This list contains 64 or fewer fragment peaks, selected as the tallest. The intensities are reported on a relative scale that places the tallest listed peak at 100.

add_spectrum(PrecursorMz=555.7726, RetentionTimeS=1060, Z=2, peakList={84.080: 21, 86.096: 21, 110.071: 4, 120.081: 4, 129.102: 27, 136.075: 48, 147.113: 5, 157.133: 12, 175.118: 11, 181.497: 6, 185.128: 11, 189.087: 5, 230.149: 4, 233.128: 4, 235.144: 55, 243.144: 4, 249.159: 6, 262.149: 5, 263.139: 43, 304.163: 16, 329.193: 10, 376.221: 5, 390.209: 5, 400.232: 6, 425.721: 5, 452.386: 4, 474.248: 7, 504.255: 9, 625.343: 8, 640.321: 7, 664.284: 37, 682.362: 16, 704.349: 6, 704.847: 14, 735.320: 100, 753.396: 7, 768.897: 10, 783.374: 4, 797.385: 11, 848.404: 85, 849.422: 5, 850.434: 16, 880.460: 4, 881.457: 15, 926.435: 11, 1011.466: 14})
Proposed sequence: VYIAC(+57.02)NSGAR
Assignment confidence: near certain, 99%
Lower-ranked matches: -
Mods: carbamidomethylation on C5
Calculated monoisotopic mass: 1109.5288 Da
Cleavages seen: 7 of 9
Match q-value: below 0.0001
Protein's organism: Toxoplasma gondii
Order taken from the database: S7-A9
Fragment matches:
- y(1), 175.118
- y(4), 390.209
- y(5), 504.255
- y(6), 664.284
- y(7), 735.320
- y(8), 848.404
- y(9), 1011.466
- b(2), 263.139
- b(3), 376.221
- a(2), 235.144
- internal IA-CO, 157.133
- internal IA, 185.128
- imm L/I, 86.096
- imm Y, 136.075

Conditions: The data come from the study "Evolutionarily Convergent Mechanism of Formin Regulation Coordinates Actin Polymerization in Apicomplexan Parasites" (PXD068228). Sample from Toxoplasma gondii ME49. Sample details: strain: ME49; extract: in-gel tryptic digest. Cleavage enzyme: trypsin. For these measurements the instrument was Orbitrap Eclipse.